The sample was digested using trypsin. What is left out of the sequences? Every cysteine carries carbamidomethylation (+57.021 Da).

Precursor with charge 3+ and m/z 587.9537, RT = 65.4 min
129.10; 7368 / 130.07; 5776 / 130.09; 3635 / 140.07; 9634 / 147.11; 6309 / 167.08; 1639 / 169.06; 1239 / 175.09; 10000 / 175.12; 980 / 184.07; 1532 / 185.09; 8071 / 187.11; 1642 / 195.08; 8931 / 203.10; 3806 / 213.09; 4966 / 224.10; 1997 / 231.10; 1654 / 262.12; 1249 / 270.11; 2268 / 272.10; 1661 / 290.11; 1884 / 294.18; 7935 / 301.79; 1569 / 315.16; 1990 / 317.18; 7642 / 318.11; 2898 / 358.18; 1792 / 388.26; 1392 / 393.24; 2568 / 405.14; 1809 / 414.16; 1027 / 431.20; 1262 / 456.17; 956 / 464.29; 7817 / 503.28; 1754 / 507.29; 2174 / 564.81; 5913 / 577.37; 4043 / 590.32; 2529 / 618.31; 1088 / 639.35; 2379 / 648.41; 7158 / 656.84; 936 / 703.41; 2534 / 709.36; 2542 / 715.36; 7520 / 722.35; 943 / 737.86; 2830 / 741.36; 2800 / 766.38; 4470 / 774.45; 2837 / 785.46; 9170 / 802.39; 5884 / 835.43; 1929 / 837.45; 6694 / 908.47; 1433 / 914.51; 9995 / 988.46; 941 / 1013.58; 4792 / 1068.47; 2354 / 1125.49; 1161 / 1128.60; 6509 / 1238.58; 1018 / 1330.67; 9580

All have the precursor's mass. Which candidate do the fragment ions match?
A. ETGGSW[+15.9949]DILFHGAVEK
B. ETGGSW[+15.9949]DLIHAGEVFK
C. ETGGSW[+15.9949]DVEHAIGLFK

C: ETGGSW[+15.9949]DVEHAIGLFK.

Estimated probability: 90%
What each peak is: {"y1-H2O": 129.10, "y1-NH3": 130.09, "y1": 147.11, "a2": 203.10, "b2-H2O": 213.09, "b2": 231.10, "internal SW[+15.9949]-CO": 262.12, "b3-H2O": 270.11, "internal SW[+15.9949]-H2O": 272.10, "internal SW[+15.9949]": 290.11, "y2": 294.18, "internal W[+15.9949]D": 318.11, "y7++": 393.24, "internal SW[+15.9949]D": 405.14, "b5-H2O": 414.16, "y4": 464.29, "y9++": 507.29, "y10++": 564.81, "y5": 577.37, "y6": 648.41, "y11-H2O++": 656.84, "y12++": 709.36, "y13++": 737.86, "y14++": 766.38, "y7": 785.46, "y8": 914.51, "y9": 1013.58, "y10": 1128.60, "y11": 1330.67}